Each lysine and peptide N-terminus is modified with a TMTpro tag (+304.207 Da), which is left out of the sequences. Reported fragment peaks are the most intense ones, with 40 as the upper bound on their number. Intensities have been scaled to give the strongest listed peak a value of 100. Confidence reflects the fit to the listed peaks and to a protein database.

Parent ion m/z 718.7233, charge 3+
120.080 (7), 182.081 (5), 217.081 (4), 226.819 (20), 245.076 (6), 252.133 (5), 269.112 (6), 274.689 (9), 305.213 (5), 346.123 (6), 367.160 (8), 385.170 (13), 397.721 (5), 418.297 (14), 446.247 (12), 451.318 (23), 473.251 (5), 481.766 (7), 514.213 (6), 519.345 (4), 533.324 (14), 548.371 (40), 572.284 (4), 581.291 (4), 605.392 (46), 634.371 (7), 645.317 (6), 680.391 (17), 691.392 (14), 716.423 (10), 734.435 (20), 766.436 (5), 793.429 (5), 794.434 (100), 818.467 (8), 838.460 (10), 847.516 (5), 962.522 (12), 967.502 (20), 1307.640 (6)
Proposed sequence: LDFNPATDELEGPK (prob. 0.99)
Mods: only the fixed ones | Elemental formula: C84[13C]14H154N18[15N]4O31 | Calculated mass: 2153.1501 Da | Precursor error: -1.0 ppm | Bonds covered: 10 of 13 | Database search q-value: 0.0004 | Source protein: Aconitate hydratase A (leuC, Q6MJJ3) | Location: 482-495 | Organism: Bdellovibrio bacteriovorus | Precursor neutral mass: 2153.148 Da | Stretches of unproven order: P5-A6, T7-E9
What each peak is:
- b4, 794.434
- y3, 605.392
- y2, 548.371
- y1, 451.318
- y4, 734.435
- b3, 680.391
- b2, 533.324
- b1, 418.297
- internal-PATD, 385.170
- b6, 962.522
- y4-H2O, 716.423
- y2(2+), 274.689
- imm. F, 120.080
- internal-PATDE, 514.213
- internal-DE, 245.076
- internal-TDE, 346.123
- b9, 1307.640
- y5, 847.516
- a4, 766.436
- cleaved tag, 305.213
- internal-TD, 217.081

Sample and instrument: Species of origin: Bdellovibrio bacteriovorus HD100. Sample details: strain: HD100 and K-12 MG1655; material: cell pellet; genotype: wild type; medium: Ca/HEPES buffer. Protease used: trypsin. Acquisition instrument: Orbitrap Fusion Lumos.